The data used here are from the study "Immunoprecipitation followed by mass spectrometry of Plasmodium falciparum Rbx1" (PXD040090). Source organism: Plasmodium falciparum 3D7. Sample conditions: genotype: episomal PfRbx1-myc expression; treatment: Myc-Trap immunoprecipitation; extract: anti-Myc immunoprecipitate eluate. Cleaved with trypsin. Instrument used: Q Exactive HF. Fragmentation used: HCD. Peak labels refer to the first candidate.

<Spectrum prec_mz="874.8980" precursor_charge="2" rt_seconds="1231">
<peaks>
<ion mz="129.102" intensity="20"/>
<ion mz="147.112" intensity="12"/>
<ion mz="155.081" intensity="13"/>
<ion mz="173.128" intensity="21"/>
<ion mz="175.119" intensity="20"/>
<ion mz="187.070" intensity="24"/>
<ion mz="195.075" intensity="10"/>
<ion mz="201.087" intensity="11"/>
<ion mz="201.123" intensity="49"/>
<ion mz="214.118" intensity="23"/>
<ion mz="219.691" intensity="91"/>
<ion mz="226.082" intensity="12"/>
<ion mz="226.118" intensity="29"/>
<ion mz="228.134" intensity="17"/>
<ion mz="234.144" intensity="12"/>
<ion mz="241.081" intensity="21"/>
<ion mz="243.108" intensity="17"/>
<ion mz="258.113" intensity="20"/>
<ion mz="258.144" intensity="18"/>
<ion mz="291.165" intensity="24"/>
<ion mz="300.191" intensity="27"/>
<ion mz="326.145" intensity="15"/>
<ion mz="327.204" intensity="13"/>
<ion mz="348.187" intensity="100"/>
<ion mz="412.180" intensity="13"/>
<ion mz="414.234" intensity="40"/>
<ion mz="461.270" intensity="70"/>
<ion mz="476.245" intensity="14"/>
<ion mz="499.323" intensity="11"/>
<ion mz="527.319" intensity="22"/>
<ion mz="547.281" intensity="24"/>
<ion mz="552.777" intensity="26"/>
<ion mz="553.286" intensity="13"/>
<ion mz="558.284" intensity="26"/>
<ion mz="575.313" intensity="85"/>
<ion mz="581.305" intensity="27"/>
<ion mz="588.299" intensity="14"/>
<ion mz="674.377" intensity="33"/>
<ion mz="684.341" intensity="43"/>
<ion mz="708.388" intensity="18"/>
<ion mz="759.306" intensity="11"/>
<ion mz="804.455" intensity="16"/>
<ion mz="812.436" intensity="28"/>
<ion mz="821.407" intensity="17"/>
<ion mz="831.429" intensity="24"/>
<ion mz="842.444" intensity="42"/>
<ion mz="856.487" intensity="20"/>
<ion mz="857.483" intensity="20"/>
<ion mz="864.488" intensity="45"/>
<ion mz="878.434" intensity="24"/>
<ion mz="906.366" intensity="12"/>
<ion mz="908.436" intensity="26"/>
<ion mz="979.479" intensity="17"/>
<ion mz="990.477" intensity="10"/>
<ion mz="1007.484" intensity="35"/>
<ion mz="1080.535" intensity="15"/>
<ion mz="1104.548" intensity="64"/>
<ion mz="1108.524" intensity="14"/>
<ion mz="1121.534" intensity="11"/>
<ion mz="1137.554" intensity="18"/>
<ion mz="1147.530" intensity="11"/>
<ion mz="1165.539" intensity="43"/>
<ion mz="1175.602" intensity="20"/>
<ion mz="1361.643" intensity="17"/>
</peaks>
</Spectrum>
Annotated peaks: 147.112 y1 +K, 990.477 y8, 243.108 b2 +NQ, 759.306 b6, 906.366 b7 +F, 129.102 y1-18, 258.144 y2-18, 226.082 b2-17, 326.145 b3-18
Candidate: NQTYHDFPNNEIEK - highly likely, 90%
Mods: none; Molecular formula: C76H109N21O27; Monoisotopic mass: 1747.7802 Da; Error: +0.7 ppm; Bond coverage: 4 of 13; Protein: Vesicle-fusing ATPase (PF3D7_0303000, O77313); Taxon: Plasmodium falciparum; Stretches of unproven order: N1-Q2, T3-D6, P8-E13